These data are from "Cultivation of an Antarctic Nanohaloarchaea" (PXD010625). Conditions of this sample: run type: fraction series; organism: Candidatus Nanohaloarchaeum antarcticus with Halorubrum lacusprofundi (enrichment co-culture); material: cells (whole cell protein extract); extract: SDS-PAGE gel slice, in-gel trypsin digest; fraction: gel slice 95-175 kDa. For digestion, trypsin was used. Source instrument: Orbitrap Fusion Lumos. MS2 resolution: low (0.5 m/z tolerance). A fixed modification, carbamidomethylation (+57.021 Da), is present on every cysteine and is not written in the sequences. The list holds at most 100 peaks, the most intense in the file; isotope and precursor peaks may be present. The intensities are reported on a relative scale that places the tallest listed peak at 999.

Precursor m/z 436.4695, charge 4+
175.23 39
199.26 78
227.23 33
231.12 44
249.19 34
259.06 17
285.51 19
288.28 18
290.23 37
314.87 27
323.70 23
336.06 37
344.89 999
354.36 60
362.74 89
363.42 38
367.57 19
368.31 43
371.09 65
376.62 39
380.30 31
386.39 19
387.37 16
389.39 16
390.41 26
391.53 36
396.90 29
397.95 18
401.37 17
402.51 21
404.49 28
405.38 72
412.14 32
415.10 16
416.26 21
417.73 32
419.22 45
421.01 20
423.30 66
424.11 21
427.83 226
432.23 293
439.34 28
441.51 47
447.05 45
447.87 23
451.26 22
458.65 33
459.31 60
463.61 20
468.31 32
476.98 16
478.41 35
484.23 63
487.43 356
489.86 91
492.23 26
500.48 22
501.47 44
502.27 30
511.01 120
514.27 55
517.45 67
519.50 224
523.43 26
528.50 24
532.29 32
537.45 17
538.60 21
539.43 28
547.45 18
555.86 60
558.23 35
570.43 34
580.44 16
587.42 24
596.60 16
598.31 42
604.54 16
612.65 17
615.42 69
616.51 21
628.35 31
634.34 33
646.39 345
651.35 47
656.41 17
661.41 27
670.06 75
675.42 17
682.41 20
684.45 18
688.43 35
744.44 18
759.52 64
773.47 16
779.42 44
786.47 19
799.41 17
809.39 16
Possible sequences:
1. EFKNNHGIDLREDR | 0.99
Modifications: none | Calculated mass: 1741.8496 Da | Precursor error: -0.4 ppm | Explained intensity: 37% | Cleavages seen: 6 of 13 | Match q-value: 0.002
Peak identities: 175.23: y1 | 290.23: y2 | 344.89: y5 2+ | 419.22: y3 | 432.23: parent-H2O 4+ | 487.43: y8 2+ | 489.86: y12 3+ | 519.50: b4 or b9-H2O 2+ | 688.43: y5